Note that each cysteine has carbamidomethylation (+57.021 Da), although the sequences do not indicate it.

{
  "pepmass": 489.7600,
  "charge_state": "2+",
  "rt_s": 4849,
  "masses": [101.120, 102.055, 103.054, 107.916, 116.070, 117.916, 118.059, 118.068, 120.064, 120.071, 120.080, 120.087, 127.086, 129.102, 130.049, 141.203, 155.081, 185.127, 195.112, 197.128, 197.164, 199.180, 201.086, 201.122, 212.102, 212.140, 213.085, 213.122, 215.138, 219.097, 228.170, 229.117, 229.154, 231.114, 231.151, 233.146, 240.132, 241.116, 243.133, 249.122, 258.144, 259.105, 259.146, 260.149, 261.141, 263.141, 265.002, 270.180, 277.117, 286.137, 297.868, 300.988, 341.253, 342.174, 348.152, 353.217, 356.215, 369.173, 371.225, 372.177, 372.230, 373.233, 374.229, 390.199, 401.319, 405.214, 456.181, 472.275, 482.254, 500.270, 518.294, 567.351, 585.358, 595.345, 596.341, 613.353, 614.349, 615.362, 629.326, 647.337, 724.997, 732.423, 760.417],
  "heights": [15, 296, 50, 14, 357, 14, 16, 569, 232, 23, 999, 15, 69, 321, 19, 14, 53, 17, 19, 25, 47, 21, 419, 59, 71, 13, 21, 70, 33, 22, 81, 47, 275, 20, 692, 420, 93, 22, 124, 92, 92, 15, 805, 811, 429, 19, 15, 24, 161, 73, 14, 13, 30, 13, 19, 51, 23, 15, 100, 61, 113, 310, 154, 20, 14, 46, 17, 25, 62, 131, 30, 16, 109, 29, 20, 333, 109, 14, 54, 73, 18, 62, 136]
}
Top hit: KEIEIFEA - 0.98
Chemical formula: C45H71N9O15 | Precursor error: -1.5 ppm | From protein: Large ribosomal subunit protein uL23 (rplW, P42924) | Residues: 88-95 | Organism: Bacillus subtilis | Specificity: one end was not made by the enzyme
Annotation: 102.055 [imm. E]; 120.080 [imm. F]; 201.086 [y2-H2O+]; 219.097 [y2+]; 240.132 [b2-H2O+]; 241.116 [b2-NH3+]; 258.144 [b2+]; 348.152 [y3-H2O+]; 353.217 [b3-H2O+]; 356.215 [internal IEI]; 371.225 [b3+]; 372.177 [internal EIE]; 390.199 [internal EIF]; 472.275 [a4+]; 500.270 [b4+]; 585.358 [a5+]; 595.345 [b5-H2O+]; 613.353 [b5+]; 732.423 [a6+]; 760.417 [b6+]

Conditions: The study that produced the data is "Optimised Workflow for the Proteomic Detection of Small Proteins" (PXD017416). Source species: Bacillus subtilis subsp. subtilis str. 168. The sample: strain: 168 trp+; material: cells (intracellular proteins); extract: Lys-C digest; method: Q Exactive, HCD. Fragmentation was done with HCD.